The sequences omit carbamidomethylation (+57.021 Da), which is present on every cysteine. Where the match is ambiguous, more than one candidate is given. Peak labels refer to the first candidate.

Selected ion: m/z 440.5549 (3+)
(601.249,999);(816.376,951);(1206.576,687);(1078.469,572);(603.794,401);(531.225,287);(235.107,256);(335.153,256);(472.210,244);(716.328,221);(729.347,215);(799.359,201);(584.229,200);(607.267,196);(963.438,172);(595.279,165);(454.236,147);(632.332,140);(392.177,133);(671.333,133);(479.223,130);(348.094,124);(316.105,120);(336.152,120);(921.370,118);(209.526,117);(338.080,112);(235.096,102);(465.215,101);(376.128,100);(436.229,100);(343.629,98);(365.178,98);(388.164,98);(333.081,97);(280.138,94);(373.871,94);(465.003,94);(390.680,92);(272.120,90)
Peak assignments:
mz,ion
335.153,y2 +CR
472.210,y3 +H
601.249,y4 +E
729.347,y5 +K
365.178,y5²⁺
816.376,y6 +S
963.438,y7 +F
1078.469,y8 +D
1206.576,y9 +K
603.794,y9²⁺
584.229,y4-NH3
799.359,y6-NH3
531.225,y8-NH3²⁺
595.279,y9-NH3²⁺
235.107,internal FS
Hits:
#1 LKDFSKEHCR (almost certain)
Mods: only the fixed ones | Elemental formula: C56H90N18O17S | Intensity explained: 66% | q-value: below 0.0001 | Organism: Caulobacter vibrioides | Order taken from the database: C9-R10

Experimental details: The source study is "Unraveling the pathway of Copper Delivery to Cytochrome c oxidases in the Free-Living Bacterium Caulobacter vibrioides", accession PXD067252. Source species: Caulobacter vibrioides NA1000. The peptides result from digestion with trypsin. MS used: timsTOF Pro.